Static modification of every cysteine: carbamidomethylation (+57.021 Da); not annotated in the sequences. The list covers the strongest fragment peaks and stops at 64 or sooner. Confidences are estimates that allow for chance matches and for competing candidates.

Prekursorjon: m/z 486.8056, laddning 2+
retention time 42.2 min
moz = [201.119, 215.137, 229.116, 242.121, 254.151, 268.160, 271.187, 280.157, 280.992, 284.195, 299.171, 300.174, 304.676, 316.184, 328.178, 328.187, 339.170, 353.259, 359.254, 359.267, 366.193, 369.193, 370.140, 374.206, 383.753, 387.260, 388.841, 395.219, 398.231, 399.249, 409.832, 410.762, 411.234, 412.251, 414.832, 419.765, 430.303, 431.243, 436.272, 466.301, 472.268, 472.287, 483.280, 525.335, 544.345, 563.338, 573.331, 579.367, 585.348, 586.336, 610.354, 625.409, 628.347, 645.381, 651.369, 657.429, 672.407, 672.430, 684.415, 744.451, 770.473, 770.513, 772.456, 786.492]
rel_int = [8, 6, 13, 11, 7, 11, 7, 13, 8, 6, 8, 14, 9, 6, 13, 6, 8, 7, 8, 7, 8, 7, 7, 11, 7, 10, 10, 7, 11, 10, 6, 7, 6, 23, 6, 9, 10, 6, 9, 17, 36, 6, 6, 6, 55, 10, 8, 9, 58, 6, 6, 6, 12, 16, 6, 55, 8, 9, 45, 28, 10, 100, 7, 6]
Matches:
1) TTLLNALVK 0.98
Mods: none | Formula: C44H81N11O13 | Matched intensity: 28% | Cleavages seen: 5 of 8 | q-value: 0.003 | From protein: Type IV secretory pathway, VirB11 ATPase (CCNA_02505, A0A0H3C9Y5) | Protein's organism: Caulobacter vibrioides
Explained peaks: int. ALV at 284.195 | int. LNA at 299.171 | b3 at 316.184 | y3 at 359.267 | y4 at 430.303 | y5 at 544.345 | y6 at 657.429 | y7 at 770.513

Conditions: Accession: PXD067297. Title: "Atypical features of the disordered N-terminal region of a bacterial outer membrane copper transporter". The sample was taken from Caulobacter vibrioides NA1000. Enzymatic digestion was performed using trypsin. Analysis was carried out on timsTOF Pro.